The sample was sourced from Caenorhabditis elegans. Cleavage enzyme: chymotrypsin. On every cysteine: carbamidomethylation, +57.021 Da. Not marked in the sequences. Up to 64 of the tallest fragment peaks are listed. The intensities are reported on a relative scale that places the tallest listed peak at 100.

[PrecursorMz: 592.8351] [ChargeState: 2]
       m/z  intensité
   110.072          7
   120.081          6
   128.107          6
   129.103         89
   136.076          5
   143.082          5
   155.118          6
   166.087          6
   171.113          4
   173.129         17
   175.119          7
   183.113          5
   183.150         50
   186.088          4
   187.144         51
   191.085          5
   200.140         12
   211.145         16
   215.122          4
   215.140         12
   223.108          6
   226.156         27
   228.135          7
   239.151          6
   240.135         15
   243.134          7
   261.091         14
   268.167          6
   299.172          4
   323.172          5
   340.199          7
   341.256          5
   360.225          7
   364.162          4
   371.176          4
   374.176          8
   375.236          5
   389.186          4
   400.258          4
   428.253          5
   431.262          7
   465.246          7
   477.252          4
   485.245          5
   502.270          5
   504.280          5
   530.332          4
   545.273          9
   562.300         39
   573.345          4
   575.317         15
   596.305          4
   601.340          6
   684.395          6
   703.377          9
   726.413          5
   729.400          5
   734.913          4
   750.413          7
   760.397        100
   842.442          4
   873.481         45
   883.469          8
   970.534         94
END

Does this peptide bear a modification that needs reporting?
No modifications to list.

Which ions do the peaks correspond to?
760.397 is y7+; 970.534 is y9+; 187.144 is a2+; 183.150 is internal-IP-CO; 873.481 is y8+; 211.145 is internal-IP; 575.317 is y5+; 215.140 is b2+; 703.377 is y6+; 175.119 is y1+; 268.167 is internal-PLG; 504.280 is y4+; 375.236 is y3+; 171.113 is internal-LG; 299.172 is internal-LGQ; 596.305 is internal-PLGQAE; 186.088 is internal-GQ

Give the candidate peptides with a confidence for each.
TIPLGQAETVR (confidence 99%)

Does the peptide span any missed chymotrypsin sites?
Count: 1. Location: after L4.